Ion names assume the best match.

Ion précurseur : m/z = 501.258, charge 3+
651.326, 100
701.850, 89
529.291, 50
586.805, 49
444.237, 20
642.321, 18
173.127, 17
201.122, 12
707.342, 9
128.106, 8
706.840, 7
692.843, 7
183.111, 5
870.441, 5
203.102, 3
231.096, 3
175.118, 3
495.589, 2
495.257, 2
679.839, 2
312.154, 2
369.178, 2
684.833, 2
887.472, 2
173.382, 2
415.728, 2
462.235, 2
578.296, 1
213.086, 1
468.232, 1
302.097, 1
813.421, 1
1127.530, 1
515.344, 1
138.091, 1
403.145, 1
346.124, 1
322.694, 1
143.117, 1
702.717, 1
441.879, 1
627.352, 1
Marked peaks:
175.118 y1+
515.344 y4+
322.694 y5++
415.728 y7++
887.472 y8+
444.237 y8++
529.291 y10++
586.805 y11++
651.326 y12++
701.850 y13++
468.232 y13+++
201.122 b2+
627.352 y5-NH3+
813.421 y7-NH3+
870.441 y8-NH3+
578.296 y11-NH3++
642.321 y12-H2O++
692.843 y13-H2O++
183.111 b2-H2O+
312.154 b3-H2O+
173.127 a2+
495.257 prec-H2O+++
495.589 prec-NH3+++
203.102 int. TE-CO
213.086 int. TE-H2O
231.096 int. TE
302.097 int. EDG
346.124 int. TED
403.145 int. TEDG
Best match: VTEDGIGGEEALRR
Confidence: secure
Not ruled out: n/a
PTMs: none
Theoretical neutral mass: 1500.7532 Da
Observed mass: 1500.752 Da
Peptide ends: one end was not made by the enzyme
Order not fixed by the main ion series: G5-I6, G8-E9, A11-R13

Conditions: Taxonomy: Ferrimicrobium acidiphilum DSM 19497. Sample details: strain: DSM 19497; material: cells. Proteolytic enzyme: trypsin. The measurements used Orbitrap Fusion as the mass spectrometer and HCD for fragmentation.